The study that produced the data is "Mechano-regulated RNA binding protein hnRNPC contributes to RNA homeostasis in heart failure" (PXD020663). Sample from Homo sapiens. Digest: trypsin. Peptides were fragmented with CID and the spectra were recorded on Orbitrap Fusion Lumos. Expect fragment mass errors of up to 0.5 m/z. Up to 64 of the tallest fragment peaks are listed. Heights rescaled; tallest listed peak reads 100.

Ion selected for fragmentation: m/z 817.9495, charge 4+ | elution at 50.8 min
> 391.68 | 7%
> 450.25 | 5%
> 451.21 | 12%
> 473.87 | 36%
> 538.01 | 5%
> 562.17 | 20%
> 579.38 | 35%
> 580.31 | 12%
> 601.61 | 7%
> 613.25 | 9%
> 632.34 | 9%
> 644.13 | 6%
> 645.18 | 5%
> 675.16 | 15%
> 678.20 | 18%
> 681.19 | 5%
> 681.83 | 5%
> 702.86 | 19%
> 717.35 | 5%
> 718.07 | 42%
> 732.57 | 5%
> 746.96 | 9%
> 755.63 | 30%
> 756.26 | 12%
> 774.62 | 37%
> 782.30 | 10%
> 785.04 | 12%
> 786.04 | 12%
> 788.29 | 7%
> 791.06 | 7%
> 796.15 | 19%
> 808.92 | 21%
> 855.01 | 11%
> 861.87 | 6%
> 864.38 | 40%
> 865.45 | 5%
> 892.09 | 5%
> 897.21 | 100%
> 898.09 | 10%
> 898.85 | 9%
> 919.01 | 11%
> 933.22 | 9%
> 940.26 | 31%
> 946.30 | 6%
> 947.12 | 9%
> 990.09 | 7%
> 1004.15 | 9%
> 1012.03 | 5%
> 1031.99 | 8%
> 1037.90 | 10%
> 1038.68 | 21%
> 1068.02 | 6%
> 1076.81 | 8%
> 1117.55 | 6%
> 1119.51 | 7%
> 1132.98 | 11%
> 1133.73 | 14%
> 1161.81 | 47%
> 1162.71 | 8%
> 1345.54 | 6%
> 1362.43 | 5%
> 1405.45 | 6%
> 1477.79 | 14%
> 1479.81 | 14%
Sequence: [+304.2071]-VLQHYQESDK[+304.2071]GEELGPGNVQK[+304.2071] with an M+1 precursor
ID confidence: moderate
Other candidates: [+304.2071]-VLQHYQESDK[+304.2071]GEELGPGN[+0.9840]VQK[+304.2071], very low
Source protein: Mitochondrial carrier homolog 2 (MTCH2, Q9Y6C9) | Location: 91-111 | Taxon: Homo sapiens | Precursor neutral mass: 3267.769 Da (M+1 peak)
What each peak is (first sequence):
* 391.68 = b4(2+)
* 451.21 = y1
* 562.17 = y2-NH3
* 579.38 = y2
* 580.31 = y2 iso1
* 613.25 = b10(3+)
* 675.16 = b12(3+)
* 678.20 = y3
* 702.86 = b9(2+)
* 718.07 = b13(3+)
* 732.57 = y15(3+)
* 774.62 = b15(3+) or y4-H2O
* 782.30 = b4
* 864.38 = b18(3+)
* 897.21 = b19(3+)
* 919.01 = b10(2+)
* 940.26 = b20(3+)
* 946.30 = y6
* 990.09 = y13(2+)
* 1012.03 = b12(2+)
* 1076.81 = b13(2+)
* 1132.98 = b14(2+)
* 1161.81 = b15(2+)